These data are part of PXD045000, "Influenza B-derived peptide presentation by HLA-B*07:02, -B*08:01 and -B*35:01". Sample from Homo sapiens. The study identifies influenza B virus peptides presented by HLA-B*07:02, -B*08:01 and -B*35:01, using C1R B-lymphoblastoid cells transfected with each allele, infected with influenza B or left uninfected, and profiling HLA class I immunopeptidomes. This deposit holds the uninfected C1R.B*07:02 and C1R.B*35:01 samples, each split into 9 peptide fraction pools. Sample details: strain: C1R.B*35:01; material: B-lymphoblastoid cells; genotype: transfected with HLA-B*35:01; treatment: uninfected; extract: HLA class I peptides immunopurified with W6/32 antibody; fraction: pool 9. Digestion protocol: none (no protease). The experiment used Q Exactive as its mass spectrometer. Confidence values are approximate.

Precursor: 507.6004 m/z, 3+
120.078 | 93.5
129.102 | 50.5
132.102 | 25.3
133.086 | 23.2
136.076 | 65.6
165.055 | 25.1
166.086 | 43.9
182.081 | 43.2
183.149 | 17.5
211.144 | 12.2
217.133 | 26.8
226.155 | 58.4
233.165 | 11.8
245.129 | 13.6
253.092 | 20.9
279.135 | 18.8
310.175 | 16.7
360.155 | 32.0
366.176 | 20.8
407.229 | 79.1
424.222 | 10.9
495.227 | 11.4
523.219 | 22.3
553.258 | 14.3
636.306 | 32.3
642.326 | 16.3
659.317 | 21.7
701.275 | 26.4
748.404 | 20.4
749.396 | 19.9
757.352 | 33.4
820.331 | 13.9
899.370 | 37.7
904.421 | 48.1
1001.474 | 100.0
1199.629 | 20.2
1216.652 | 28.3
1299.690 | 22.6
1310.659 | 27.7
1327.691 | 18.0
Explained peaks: 182.081 = y1 +Y, 310.175 = y2 +K, 407.229 = y3 +P, 659.317 = y5 +HD, 1310.659 = y10, 211.144 = b2 +LP, 636.306 = b5 +FDY, 749.396 = b6 +I, 183.149 = a2, 360.155 = internal-PFD, 366.176 = internal-IHD, 523.219 = internal-PFDY, 136.076 = imm(Y)
Proposed peptide: LPFDYIIHDPKY - 0.99
PTMs: none
Molecular formula: C75H105N15O19
Monoisotopic mass: 1519.7711 Da
Cleavages seen: 7 of 11
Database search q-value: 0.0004
Protein: Protein GREB1 (GREB1, Q4ZG55)
Measured neutral mass: 1519.779 Da